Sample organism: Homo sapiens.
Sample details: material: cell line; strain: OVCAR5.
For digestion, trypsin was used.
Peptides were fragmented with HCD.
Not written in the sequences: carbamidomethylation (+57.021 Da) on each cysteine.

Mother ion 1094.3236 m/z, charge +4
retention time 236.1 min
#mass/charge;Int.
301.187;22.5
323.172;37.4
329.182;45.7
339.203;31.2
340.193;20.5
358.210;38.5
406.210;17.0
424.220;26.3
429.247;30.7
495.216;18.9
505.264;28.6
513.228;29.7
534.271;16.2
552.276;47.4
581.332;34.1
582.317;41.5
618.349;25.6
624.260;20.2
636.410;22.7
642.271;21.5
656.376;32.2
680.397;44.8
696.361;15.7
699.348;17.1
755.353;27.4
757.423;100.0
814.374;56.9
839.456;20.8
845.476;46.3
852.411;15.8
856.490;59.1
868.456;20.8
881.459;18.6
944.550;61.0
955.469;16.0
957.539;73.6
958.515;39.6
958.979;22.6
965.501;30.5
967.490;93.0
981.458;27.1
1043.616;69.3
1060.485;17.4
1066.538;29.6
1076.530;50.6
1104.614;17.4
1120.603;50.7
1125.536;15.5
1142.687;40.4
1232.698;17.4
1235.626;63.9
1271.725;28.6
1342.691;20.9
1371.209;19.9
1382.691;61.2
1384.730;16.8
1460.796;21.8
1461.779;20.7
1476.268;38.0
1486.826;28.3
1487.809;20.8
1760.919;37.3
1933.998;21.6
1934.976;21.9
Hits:
1. SPLKPLPLEEQVEWNPQLLEVPPQTQFDYTVTNLAGGPK isolated at M+1 [75%]
2. SPLKPLPLEEQVEWN(deam)PQLLEVPPQTQFDYTVTNLAGGPK [10%]
3. SPLKPLPLEEQVEWNPQ(deam)LLEVPPQTQFDYTVTNLAGGPK [5%]
Source protein: Lysophosphatidic acid phosphatase type 6 (ACP6, Q9NPH0) | Residues: 63-101 | Protein's organism: Homo sapiens | Precursor neutral mass: 4373.265 Da (M+1 peak)
Assignments (first sequence): 757.423 -> y8, 967.490 -> y18^2+, 957.539 -> y10, 1235.626 -> y12, 1382.691 -> y13, 856.490 -> y9, 1120.603 -> y11, 552.276 -> PPQTQ internal, 329.182 -> TNL internal, 680.397 -> PQLLEV internal, 358.210 -> y4, 323.172 -> PPQ internal, 1760.919 -> b15, 581.332 -> PQLLE internal, 656.376 -> y7, 339.203 -> PQL internal, 429.247 -> y5, 424.220 -> PPQT internal, 636.410 -> b6, 958.979 -> y18-NH3^2+, 301.187 -> y3, 1460.796 -> b13, 1933.998 -> y18, 1487.809 -> b26-NH3^2+, 839.456 -> y9-NH3, 1104.614 -> b10, 1232.698 -> b11, 699.348 -> PPQTQF internal, 696.361 -> PLEEQV internal